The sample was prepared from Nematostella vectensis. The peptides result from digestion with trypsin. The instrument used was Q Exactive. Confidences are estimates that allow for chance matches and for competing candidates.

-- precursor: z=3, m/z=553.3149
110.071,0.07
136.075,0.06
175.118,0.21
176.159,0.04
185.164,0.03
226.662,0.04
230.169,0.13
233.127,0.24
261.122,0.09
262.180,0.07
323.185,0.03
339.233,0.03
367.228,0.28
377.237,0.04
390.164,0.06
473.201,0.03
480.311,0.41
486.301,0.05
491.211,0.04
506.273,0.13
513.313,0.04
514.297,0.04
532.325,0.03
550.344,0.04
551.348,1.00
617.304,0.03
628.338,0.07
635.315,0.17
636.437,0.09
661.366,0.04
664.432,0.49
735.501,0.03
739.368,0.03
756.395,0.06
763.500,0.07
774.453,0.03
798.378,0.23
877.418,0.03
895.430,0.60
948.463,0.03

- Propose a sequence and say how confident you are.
  [+229.1629]-HLALVPYETMVR
Confidence in the match: almost certain

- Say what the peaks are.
  b3 = 551.348; y7 = 895.430; b4 = 664.432; b2 = 480.311; b1 = 367.228; internal PY-CO = 233.127; y6 = 798.378; y1 = 175.118; y5 = 635.315; y4 = 506.273; cleaved tag = 230.169; internal PY = 261.122; a4 = 636.437; b5 = 763.500; Imm-H = 110.071; internal PYE = 390.164; Imm-Y = 136.075; internal PYET = 491.211; a1 = 339.233; y5-H2O = 617.304; y7-H2O = 877.418; a5 = 735.501

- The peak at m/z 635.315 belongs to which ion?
  m/z 635.315 is assigned as y5, that is, the last 5 residues (ETMVR), charge 1+.